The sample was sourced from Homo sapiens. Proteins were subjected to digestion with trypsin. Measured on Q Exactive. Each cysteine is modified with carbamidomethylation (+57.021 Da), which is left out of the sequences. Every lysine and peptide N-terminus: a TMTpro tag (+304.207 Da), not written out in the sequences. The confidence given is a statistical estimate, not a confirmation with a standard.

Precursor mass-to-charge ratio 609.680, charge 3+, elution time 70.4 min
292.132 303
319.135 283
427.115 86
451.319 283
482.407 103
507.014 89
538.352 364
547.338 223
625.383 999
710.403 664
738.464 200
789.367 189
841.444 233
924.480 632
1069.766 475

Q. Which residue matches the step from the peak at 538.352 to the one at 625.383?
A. The match is serine (S): gap 87.031, residue mass 87.032.

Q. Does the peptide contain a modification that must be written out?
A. Modifications to report: none.

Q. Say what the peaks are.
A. 451.319 y1, 538.352 y2, 547.338 b2, 625.383 y3, 710.403 b3, 738.464 y4, 841.444 b4, 924.480 b5-18

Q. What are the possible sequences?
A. EIYMTFLSSK (prob. 0.99)

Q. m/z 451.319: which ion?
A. m/z 451.319 is due to y1, that is, the last residue (K), charge 1+.